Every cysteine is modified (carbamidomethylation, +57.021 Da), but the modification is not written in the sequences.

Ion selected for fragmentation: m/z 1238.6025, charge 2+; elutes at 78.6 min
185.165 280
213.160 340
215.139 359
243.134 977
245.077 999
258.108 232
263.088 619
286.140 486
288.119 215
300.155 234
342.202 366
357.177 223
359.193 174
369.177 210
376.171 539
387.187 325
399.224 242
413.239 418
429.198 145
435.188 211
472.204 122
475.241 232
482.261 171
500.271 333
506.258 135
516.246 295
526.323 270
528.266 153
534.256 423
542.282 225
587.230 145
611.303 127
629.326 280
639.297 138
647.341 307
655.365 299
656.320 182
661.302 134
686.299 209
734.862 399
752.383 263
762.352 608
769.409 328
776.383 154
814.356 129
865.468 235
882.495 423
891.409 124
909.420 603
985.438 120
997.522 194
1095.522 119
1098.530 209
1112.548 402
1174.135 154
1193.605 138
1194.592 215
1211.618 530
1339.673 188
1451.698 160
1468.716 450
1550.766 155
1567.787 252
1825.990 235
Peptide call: LLDALENLDDVQEVFTN(deam)AVIED, firm
Calculated mass: 2475.1904 Da | Precursor mass error: +0.0 ppm | Intensity explained: 74% | Protein: Probable transcriptional regulatory protein H16_A0916 (H16_A0916, Q0KD59) | Organism: Cupriavidus necator | Precursor neutral mass: 2475.190 Da | Residues the ladder does not order: L1-D3, N17-A18, E21-D22
What each peak is:
y2 263.088
y3 376.171
y4 475.241
y6 661.302
y7 762.352
y8 909.420
b3 342.202
b4 413.239
b5 526.323
b6 655.365
b7 769.409
b8 882.495
b9 997.522
b10 1112.548
b11 1211.618
b12 1339.673
b13 1468.716
b14 1567.787
y2-H2O 245.077
y5-H2O 528.266
y8-H2O 891.409
b7-NH3 752.383
b8-NH3 865.468
b10-NH3 1095.522
b11-H2O 1193.605
b11-NH3 1194.592
b13-NH3 1451.698
b14-NH3 1550.766
VI-CO internal 185.165
VI internal 213.160
LE-CO internal 215.139
LE internal 243.134
QE internal 258.108
N(deam)AV internal 286.140
TN(deam)A internal 288.119
LDA internal 300.155
LEN internal 357.177
TN(deam)AV internal 387.187
N(deam)AVI internal 399.224
DALE internal 429.198
FTN(deam)A internal 435.188
ENLD internal 472.204

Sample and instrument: The sample was sourced from Cupriavidus necator H16. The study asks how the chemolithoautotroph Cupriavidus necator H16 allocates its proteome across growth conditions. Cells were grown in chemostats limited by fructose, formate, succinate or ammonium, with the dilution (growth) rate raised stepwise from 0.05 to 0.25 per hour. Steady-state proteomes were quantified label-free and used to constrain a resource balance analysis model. The sample: strain: H16 (DSM 428); genome: GCA_000009285.2; material: whole cells; setting: chemostat steady state; medium: minimal medium, ammonium limitation (fructose carbon source); dilution rate: 0.25 per hour. Digestion of the proteins employed trypsin. Setup: Q Exactive HF, HCD.